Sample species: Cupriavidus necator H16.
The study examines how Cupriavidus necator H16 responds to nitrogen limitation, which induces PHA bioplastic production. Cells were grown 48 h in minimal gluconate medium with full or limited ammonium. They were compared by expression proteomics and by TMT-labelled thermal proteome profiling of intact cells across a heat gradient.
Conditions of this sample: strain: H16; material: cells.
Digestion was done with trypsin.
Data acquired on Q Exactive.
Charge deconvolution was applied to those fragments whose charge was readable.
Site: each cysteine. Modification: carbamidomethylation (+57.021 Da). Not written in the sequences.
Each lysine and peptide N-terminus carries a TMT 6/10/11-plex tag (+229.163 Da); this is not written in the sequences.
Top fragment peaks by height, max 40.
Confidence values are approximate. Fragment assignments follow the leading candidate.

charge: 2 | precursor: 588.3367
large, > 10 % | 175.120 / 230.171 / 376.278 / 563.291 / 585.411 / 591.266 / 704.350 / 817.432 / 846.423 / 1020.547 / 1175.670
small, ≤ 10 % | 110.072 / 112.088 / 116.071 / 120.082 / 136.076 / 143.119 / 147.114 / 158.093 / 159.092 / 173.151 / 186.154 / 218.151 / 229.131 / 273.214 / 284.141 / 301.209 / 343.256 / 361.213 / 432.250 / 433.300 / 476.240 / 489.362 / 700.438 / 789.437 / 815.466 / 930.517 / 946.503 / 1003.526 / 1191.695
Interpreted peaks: 175.120: y1; 585.411: y5; 700.438: y6; 815.466: y7; 361.213: b1; 476.240: b2; 591.266: b3; 704.350: b4; 817.432: b5; 930.517: b6; 158.093: y1-NH3; 229.131: y2-NH3; 789.437: a5; 1175.670: prec; 112.088: immonium R-NH3; 230.171: cleaved tag
Sequences that fit: {"MDDLLLAR": 0.99}
Matched intensity: 61%
Bond coverage: 7 of 7
Protein match: Conserved hypothetical membrane protein (H16_B0060, Q0K558)
Order not shown by the fragments: none